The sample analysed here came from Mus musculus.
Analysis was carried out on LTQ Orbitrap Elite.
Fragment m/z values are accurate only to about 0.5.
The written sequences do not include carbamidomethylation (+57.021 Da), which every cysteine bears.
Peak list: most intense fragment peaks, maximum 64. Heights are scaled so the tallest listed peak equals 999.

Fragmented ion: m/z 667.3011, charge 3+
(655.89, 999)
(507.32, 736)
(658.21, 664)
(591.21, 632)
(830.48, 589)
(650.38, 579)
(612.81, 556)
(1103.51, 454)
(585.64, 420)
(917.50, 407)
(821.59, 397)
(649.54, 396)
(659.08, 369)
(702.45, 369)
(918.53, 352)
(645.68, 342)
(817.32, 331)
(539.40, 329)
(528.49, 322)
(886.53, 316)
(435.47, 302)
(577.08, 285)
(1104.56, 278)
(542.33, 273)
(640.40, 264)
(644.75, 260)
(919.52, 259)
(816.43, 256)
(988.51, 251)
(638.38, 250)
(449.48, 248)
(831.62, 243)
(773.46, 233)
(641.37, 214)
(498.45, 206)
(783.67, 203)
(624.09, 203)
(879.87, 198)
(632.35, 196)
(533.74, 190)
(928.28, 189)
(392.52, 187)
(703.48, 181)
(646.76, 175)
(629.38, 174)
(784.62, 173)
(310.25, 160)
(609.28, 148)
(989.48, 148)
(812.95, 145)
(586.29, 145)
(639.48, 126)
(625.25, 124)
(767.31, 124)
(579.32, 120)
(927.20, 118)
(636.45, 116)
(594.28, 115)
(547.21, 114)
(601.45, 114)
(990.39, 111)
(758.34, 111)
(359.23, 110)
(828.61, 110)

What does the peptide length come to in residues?
It contains 17 residues.

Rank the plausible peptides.
NDEKCHLDASGAYTQYK [99%]

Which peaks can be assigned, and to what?
591.21  y15+++
830.48  y7
1103.51  y10
917.50  y8
821.59  y14++
702.45  y5
539.40  y4
1104.56  y10 isotope
542.33  b9++
988.51  y9
449.48  b7++
831.62  y7 isotope
773.46  y6
703.48  y5 isotope
629.38  b5-H2O or y16+++
310.25  y2
989.48  y9 isotope
767.31  b6-NH3
359.23  b3

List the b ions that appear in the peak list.
b3, b7 and b9.

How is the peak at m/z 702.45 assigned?
The signal at m/z 702.45 corresponds to y5, namely the last 5 residues (YTQYK), charge 1+.

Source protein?
Integrin beta-4 (Itgb4, A2A863), residues 285 to 301.